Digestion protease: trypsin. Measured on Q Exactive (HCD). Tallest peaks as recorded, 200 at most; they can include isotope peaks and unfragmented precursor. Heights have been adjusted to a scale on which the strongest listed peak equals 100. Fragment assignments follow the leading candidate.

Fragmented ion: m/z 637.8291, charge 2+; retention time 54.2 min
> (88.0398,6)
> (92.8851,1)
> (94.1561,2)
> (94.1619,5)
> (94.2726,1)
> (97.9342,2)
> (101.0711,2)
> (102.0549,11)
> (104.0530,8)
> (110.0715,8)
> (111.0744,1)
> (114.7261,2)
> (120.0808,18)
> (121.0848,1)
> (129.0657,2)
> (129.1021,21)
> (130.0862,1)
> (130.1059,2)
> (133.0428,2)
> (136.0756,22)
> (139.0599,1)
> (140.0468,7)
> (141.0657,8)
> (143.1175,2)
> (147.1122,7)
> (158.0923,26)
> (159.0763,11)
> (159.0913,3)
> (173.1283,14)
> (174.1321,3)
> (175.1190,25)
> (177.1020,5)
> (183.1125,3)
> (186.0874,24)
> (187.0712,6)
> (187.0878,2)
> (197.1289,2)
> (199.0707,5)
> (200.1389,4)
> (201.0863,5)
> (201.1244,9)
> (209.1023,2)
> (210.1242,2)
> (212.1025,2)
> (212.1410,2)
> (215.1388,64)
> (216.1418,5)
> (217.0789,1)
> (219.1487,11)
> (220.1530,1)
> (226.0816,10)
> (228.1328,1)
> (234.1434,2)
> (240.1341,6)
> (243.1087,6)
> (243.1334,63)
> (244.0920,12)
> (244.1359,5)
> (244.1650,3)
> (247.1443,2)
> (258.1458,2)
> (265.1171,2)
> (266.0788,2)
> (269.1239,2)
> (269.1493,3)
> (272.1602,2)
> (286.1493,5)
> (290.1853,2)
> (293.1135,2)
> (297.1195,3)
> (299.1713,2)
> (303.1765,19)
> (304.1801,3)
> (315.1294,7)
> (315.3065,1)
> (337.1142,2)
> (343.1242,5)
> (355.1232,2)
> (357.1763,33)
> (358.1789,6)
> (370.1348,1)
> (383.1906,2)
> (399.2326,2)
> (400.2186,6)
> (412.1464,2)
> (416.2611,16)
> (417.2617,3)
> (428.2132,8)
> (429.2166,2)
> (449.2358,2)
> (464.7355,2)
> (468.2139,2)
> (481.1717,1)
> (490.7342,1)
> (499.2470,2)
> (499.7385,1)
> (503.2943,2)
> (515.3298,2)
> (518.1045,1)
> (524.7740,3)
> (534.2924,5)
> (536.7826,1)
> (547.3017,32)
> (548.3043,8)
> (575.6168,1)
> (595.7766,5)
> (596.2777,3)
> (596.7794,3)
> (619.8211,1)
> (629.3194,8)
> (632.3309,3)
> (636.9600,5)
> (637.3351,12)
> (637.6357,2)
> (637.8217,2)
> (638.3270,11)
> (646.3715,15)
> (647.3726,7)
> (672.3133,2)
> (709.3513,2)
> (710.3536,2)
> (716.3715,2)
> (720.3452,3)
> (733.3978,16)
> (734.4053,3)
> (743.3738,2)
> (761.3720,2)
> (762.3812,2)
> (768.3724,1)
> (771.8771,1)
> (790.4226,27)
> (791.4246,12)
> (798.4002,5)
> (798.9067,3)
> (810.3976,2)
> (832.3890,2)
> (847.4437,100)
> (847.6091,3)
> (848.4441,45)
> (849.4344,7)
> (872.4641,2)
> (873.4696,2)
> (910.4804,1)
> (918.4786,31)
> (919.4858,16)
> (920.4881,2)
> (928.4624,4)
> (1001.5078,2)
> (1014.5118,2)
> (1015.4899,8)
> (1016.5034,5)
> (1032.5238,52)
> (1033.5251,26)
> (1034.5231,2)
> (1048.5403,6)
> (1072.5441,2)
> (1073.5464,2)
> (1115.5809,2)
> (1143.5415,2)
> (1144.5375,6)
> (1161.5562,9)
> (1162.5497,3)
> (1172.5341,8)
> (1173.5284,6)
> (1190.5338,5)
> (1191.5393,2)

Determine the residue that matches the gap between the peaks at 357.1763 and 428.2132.
gap=71.0369; residue=alanine (A); residue mass=71.0371

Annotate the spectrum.
y1+ +R = 175.12, y2+ +Q = 303.18, y3+ +I = 416.26, y4+ +M = 547.30, y5+ +V = 646.37, y6+ +S = 733.40, y7+ +G = 790.42, y8+ +G = 847.44, y9+ +A = 918.48, y10+ +N = 1032.52, y11+ +E = 1161.56, b2+ +IE = 243.13, b3+ +N = 357.18, b4+ +A = 428.21, y1-NH3+ = 158.09, y2-NH3+ = 286.15, y3-NH3+ = 399.23, y6-NH3+ = 716.37, y10-H2O+ = 1014.51, y10-NH3+ = 1015.49, y11-NH3+ = 1144.54, a2+ = 215.14, a4+ = 400.22, prec-NH3++ = 629.32, internal AG = 129.07, internal NA = 186.09, internal EN-H2O = 226.08, internal NAG = 243.11, internal EN = 244.09, internal ENA-H2O = 297.12, internal ENA = 315.13, Q immonium = 101.07, E immonium = 102.05, M immonium = 104.05, a2+ 13C = 216.14, b2+ 13C = 244.14, y2+ 13C = 304.18, b3+ 13C = 358.18, y3+ 13C = 417.26, b4+ 13C = 429.22, y4+ 13C = 548.30, y5+ 13C = 647.37, y6+ 13C = 734.41, y7+ 13C = 791.42, y8+ 13C = 848.44, y9+ 13C = 919.49, y9+ 13C2 = 920.49, y10+ 13C = 1033.53, y10+ 13C2 = 1034.52, y11+ 13C = 1162.55

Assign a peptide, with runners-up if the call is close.
1. IENAGGSVMIQR	very high